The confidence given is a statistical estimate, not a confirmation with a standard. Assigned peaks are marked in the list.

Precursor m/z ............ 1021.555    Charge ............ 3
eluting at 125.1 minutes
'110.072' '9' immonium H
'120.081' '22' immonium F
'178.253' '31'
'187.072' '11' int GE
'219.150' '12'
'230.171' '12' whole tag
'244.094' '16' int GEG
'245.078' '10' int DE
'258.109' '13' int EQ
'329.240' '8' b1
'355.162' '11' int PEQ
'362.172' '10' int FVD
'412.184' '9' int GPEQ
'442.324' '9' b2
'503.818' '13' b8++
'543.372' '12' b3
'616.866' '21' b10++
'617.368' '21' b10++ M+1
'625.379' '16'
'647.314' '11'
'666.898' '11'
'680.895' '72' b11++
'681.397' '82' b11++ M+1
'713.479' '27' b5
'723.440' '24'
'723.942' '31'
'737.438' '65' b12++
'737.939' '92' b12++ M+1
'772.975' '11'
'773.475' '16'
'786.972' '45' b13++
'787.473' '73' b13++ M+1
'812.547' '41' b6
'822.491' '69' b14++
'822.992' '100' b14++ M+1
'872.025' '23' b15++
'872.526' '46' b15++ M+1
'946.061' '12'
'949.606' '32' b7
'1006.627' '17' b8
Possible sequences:
  (tmt)-VLTIGVHGPEQLVAVFVDEQAGEGVVNG: 0.90
Modified residues: a TMT 6/10/11-plex tag on the N-terminus; Chemical formula: C134[13C]4H221N34[15N]O43; Observed mass: 3061.643 Da; Stretches of unproven order: I4-G5, P9-E10, F16-G28

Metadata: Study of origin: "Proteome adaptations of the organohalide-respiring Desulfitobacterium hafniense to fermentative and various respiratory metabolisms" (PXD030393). The sample under study is from Desulfitobacterium hafniense DCB-2. Sample details: strain: DCB-2; material: cells; extract: OFF-Gel peptide fraction; fraction: 01. Digest: trypsin. Instrument used: Orbitrap Fusion Lumos. Fragmentation used: HCD.